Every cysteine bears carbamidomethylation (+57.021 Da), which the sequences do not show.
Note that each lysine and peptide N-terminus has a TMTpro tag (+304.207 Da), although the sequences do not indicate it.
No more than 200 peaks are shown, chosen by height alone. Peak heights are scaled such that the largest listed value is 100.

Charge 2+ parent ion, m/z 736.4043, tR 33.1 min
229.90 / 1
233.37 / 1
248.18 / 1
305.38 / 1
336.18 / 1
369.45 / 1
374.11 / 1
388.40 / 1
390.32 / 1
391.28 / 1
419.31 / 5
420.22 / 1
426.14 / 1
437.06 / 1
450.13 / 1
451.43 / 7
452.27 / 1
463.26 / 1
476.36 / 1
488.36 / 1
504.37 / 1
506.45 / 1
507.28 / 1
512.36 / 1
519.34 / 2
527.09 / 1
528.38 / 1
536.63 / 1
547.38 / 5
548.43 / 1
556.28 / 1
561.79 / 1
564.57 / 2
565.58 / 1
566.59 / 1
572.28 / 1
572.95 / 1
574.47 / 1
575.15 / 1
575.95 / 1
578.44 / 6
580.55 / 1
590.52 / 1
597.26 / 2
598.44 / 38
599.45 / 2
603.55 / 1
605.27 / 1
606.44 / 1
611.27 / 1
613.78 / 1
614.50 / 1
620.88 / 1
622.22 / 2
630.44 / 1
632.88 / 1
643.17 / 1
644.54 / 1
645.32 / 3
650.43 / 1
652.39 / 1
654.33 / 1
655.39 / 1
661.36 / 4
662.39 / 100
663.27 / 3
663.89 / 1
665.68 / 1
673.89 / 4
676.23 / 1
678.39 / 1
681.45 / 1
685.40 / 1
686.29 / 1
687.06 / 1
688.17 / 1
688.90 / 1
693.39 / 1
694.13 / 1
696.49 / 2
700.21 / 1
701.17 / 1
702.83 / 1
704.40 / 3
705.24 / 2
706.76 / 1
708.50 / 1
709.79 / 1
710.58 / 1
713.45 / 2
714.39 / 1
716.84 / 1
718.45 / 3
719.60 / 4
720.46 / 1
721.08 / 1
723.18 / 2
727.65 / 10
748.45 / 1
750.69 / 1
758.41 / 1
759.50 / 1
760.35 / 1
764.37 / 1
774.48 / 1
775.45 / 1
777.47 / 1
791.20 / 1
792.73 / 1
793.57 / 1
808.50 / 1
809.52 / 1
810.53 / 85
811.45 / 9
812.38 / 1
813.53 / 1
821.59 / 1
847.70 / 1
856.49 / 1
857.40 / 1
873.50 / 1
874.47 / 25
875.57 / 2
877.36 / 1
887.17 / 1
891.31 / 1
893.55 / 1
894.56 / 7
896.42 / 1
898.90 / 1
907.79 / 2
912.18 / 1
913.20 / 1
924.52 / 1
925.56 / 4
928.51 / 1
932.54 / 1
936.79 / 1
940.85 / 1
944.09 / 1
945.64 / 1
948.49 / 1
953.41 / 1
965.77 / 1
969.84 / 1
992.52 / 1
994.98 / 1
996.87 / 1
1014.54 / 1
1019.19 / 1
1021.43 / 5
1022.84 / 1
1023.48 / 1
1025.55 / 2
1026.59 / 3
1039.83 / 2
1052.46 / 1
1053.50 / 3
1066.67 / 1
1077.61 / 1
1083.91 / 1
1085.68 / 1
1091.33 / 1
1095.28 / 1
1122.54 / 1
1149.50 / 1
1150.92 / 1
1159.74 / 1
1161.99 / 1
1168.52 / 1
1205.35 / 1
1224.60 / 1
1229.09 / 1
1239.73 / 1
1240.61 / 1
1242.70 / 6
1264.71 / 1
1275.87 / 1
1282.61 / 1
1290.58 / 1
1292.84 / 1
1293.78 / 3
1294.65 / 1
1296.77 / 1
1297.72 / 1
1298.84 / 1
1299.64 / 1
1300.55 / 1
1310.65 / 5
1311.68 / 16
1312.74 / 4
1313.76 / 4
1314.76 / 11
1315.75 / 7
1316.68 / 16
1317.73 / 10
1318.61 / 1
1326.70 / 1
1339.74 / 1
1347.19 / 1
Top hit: NGADPDFK [99%]
Modifications: only the fixed ones
Monoisotopic mass: 1470.7964 Da
Mass error: -1.6 ppm
Bond coverage: 5 of 7
Species: Homo sapiens
Precursor neutral mass: 1470.794 Da
Order not fixed by the main ion series: G2-A3, P5-D6
Peak identities:
m/z 419.31: b1
m/z 420.22: b1 isotope
m/z 451.43: y1
m/z 452.27: y1 isotope
m/z 519.34: a3
m/z 547.38: b3
m/z 548.43: b3 isotope
m/z 598.44: y2
m/z 599.45: y2 isotope
m/z 645.32: b4-NH3
m/z 662.39: b4
m/z 663.27: b4 isotope
m/z 727.65: p-H2O++
m/z 810.53: y4
m/z 811.45: y4 isotope
m/z 874.47: b6
m/z 875.57: b6 isotope
m/z 925.56: y5
m/z 1021.43: b7
m/z 1053.50: y7

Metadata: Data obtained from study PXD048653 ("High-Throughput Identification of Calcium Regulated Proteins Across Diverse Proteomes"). Taxonomy: Homo sapiens. Conditions of this sample: strain: HEK293T; material: cell lysate, soluble fraction after heating; treatment: thermal gradient 42-62 °C (PISA); fraction: 2. Digestion of the proteins employed trypsin. How were the spectra acquired? On Orbitrap Eclipse, using CID. The fragment scans are low resolution (about ±0.5 m/z).